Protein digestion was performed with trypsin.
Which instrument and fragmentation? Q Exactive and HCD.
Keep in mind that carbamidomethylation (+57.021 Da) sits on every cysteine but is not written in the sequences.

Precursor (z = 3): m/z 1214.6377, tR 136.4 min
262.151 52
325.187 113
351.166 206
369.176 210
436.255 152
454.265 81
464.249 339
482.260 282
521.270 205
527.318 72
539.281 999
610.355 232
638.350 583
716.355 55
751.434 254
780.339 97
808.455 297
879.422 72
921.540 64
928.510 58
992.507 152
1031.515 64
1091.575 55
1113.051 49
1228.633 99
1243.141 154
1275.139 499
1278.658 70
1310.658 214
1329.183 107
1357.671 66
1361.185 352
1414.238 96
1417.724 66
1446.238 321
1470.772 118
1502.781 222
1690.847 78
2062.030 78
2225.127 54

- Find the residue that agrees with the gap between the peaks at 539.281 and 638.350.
  The step is 99.069; valine (V) has residue mass 99.068 and matches it.

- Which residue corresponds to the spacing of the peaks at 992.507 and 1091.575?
  The gap equals 99.068 and corresponds to valine (V), which has a residue mass of 99.068.

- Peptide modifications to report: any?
  Yep: cyclisation to pyroglutamate on the N-terminus and oxidation on M30.

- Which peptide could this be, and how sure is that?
  [Gln->pyro-Glu]-QLGSLGVLGITAPVQYGGSGLGYLEHVLVM[Oxidation]EEISR (prob. 99%)

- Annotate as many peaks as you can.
  262.151 (y2), 325.187 (int PVQ), 351.166 (b4-H2O), 369.176 (b4), 454.265 (a5), 464.249 (b5-H2O), 482.260 (b5), 521.270 (b6-H2O), 539.281 (b6), 610.355 (a7), 638.350 (b7), 716.355 (y6-CH4SO), 751.434 (b8), 808.455 (b9), 879.422 (y7), 921.540 (b10), 928.510 (y8-CH4SO), 992.507 (y8), 1031.515 (y19 2+), 1091.575 (y9), 1113.051 (y20 2+), 1228.633 (y10), 1243.141 (y23-CH4SO 2+), 1275.139 (y23 2+), 1278.658 (y24-CH4SO 2+), 1310.658 (y24 2+), 1329.183 (y25-CH4SO 2+), 1357.671 (y11), 1361.185 (y25 2+), 1414.238 (y27-CH4SO 2+), 1417.724 (y26 2+), 1446.238 (y27 2+), 1470.772 (y12), 1502.781 (y28 2+), 1690.847 (y14), 2062.030 (y19)

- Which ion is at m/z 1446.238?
  At m/z 1446.238: y27 2+, corresponding to the last 27 residues (GITAPVQYGGSGLGYLEHVLVMEEISR), charge 2+.

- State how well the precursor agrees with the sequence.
  With a calculated m/z of 1214.6343, the error comes to +2.8 ppm.